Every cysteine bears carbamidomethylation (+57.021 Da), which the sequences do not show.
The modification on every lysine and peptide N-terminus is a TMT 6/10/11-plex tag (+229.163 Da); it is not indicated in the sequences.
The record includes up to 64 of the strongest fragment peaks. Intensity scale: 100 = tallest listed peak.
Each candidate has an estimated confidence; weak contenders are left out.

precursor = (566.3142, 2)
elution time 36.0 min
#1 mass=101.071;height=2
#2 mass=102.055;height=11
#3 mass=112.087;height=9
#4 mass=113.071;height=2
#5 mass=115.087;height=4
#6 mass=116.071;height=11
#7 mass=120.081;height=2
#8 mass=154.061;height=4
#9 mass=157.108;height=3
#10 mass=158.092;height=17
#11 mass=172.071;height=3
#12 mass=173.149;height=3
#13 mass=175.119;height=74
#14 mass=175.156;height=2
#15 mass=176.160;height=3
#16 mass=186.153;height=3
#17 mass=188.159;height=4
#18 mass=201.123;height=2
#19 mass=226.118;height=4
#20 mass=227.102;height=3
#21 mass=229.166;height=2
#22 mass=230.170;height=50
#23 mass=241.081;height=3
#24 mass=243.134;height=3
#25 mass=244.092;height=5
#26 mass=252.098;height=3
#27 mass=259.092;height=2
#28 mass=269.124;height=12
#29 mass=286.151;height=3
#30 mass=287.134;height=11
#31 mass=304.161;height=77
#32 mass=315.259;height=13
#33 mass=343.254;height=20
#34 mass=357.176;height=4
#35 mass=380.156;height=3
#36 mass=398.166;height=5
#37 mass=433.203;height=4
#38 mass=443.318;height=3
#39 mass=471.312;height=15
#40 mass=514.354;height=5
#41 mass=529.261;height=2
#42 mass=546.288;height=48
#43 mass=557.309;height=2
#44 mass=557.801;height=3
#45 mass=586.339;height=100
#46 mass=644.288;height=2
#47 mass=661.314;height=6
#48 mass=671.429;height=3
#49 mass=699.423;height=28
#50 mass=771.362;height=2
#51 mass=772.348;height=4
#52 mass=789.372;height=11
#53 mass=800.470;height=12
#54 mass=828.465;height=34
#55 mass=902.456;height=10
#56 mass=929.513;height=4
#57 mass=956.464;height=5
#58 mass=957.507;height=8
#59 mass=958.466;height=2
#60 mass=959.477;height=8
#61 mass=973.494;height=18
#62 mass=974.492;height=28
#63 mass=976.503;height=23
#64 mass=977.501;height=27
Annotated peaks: y1 (175.119) | y2 (304.161) | y3 (433.203) | y4 (546.288) | y5 (661.314) | y6 (789.372) | b1 (343.254) | b2 (471.312) | b3 (586.339) | b4 (699.423) | b5 (828.465) | b6 (957.507) | y1-H2O (157.108) | y1-NH3 (158.092) | y2-H2O (286.151) | y2-NH3 (287.134) | y4-NH3 (529.261) | y5-NH3 (644.288) | y6-H2O (771.362) | y6-NH3 (772.348) | a1 (315.259) | a2 (443.318) | a4 (671.429) | a5 (800.470) | a6 (929.513) | precursor-H2O^2 (557.309) | precursor-NH3^2 (557.801) | internal EE-H2O (241.081) | internal LE (243.134) | internal QD (244.092) | internal EE (259.092) | internal QDL (357.176) | immonium Q (101.071) | immonium E (102.055) | immonium R-NH3 (112.087) | intact tag (230.170)
Sequence: LQDLEER
ID confidence: 0.99
Modifications: only the fixed ones
Bonds covered: 6 of 6
Protein match: Pre-mRNA-splicing factor ATP-dependent RNA helicase DHX16 (Dhx16, A0A9K3Y7B8)
Residues: 174-180
Species: Rattus norvegicus
Precursor neutral mass: 1130.614 Da
Residues the ladder does not order: none

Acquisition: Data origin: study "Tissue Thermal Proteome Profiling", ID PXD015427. Sample from Rattus norvegicus. Proteins were digested with trypsin. The instrument was Q Exactive, and the fragmentation method was HCD.